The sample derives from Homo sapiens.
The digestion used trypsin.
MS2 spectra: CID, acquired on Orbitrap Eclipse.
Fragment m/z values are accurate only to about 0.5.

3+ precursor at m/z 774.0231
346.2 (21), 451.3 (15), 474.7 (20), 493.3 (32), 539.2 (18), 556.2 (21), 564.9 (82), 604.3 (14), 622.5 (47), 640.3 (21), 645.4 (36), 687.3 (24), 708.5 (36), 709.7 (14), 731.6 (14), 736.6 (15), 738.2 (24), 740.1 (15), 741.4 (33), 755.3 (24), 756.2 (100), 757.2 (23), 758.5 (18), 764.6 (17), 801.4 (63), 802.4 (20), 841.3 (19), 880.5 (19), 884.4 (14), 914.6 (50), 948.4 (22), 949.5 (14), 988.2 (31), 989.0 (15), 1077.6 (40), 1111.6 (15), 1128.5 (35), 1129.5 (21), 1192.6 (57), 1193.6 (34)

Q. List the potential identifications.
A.
  (+304.21)-SFDFFEDPFEDFFGNR (99%)

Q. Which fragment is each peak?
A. 346.2 (y3); 493.3 (y4); 539.2 (b2 or b6++); 564.9 (y9++); 622.5 (y10++); 640.3 (y5); 645.4 (b8++); 687.3 (y11++); 738.2 (y6-NH3); 755.3 (y6); 801.4 (b4); 802.4 (b4 isotope); 841.3 (b11++); 884.4 (y7); 914.6 (b12++); 948.4 (b5); 949.5 (b5 isotope); 988.2 (b13++); 1077.6 (b6); 1128.5 (y9); 1129.5 (y9 isotope); 1192.6 (b7); 1193.6 (b7 isotope)

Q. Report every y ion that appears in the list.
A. y3, y4, y5, y6, y7, y9, y10 and y11.